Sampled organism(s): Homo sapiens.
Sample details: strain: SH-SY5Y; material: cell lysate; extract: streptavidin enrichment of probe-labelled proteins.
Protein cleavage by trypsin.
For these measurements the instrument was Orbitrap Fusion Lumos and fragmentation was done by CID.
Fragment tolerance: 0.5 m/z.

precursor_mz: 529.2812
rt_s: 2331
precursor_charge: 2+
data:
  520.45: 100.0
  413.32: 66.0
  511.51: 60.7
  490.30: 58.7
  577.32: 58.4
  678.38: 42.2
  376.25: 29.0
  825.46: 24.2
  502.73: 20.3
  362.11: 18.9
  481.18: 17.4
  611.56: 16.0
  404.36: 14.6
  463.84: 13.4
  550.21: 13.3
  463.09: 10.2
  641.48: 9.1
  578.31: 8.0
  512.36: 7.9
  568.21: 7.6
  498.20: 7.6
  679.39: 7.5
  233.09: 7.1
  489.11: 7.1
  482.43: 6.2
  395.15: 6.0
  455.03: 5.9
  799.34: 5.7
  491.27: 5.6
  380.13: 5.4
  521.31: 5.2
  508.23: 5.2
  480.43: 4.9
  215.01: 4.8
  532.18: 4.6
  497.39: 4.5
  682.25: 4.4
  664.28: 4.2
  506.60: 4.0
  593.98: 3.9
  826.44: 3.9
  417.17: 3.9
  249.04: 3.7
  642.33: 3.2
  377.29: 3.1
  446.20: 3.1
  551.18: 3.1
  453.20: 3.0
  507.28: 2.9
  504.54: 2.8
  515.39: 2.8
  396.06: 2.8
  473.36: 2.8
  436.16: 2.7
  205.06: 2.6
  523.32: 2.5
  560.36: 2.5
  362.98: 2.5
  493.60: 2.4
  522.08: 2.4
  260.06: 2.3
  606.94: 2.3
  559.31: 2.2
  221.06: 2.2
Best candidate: MTFTSNK[+229.1629]
P(correct): 99%
Elemental formula: C43[13C]4H77N10[15N]O14S
Monoisotopic mass: 1056.5477 Da
Precursor error: +0.2 ppm
Intensity explained: 70%
Observed mass: 1056.548 Da
Order not fixed by the main ion series: none
Fragment ions: precursor-H2O++ = 520.45 | y5++ = 413.32 | y2+ = 490.30 | y3+ = 577.32 | y4+ = 678.38 | y1+ = 376.25 | y5+ = 825.46 | b3-H2O+ = 362.11 | b4+ = 481.18 | y5-H2O++ = 404.36 | y6++ = 463.84 | b5-H2O+ = 550.21 | b4-H2O+ = 463.09 | y3+ 13C = 578.31 | b5+ = 568.21 | y4+ 13C = 679.39 | b2+ = 233.09 | y2+ 13C = 491.27 | b3+ = 380.13 | b2-H2O+ = 215.01 | b6+ = 682.25 | b6-H2O+ = 664.28 | y5+ 13C = 826.44 | y1+ 13C = 377.29 | b5-H2O+ 13C = 551.18 | a4+ = 453.20 | a2+ = 205.06 | b3-H2O+ 13C = 362.98 | y3-H2O+ = 559.31